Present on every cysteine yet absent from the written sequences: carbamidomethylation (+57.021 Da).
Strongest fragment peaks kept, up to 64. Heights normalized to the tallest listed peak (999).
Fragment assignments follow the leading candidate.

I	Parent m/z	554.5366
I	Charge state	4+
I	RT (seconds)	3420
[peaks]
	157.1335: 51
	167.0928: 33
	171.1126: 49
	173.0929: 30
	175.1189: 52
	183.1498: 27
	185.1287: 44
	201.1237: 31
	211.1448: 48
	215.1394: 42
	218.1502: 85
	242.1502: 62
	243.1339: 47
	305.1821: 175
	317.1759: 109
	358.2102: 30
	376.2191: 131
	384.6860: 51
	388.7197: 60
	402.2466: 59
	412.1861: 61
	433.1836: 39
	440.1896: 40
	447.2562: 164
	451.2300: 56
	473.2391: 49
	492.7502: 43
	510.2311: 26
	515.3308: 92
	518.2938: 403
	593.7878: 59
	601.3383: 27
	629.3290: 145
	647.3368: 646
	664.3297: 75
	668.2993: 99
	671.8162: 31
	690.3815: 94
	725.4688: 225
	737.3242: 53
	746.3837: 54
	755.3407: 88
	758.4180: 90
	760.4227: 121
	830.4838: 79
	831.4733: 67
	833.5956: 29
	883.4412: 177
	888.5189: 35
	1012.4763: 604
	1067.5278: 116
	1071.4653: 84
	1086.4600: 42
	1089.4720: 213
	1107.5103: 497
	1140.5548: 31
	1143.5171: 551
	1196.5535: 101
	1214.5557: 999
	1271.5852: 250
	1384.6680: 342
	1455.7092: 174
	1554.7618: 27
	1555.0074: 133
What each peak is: 218.1502 -> y2 +AK, 305.1821 -> y3 +S, 376.2191 -> y4 +A, 447.2562 -> y5 +A, 518.2938 -> y6 +A, 647.3368 -> y7 +E, 760.4227 -> y8 +I, 883.4412 -> b8, 1012.4763 -> b9 +E, 1143.5171 -> b10 +M, 1214.5557 -> b11 +A, 664.3297 -> b12 2+ +L, 1384.6680 -> b13 +G, 1455.7092 -> b14 +A, 201.1237 -> y2-NH3, 358.2102 -> y4-H2O, 629.3290 -> y7-H2O, 1196.5535 -> b11-H2O, 157.1335 -> int(AL-CO), 171.1126 -> int(GI), 185.1287 -> int(AL), 215.1394 -> int(IE-CO), 242.1502 -> int(ALG), 243.1339 -> int(IE)
Putative peptide: KGIFAHNDEMALGAIEAAASAK
Probability correct: 0.99
Modified residues: none | Formula: C96H155N27O31S | Calculated monoisotopic mass: 2214.1103 Da | Precursor error: +3.2 ppm | Bonds covered: 13 of 21 | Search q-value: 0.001 | Precursor neutral mass: 2214.117 Da | Peptide ends: one end was not made by the enzyme | Order taken from the database: K1-D8, A21-K22

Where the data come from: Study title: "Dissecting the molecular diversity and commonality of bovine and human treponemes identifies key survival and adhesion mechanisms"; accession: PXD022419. Recorded for this sample: organism: Treponema phagedenis; material: cell pellet. For digestion, trypsin was used. The experiment used Q Exactive as its mass spectrometer.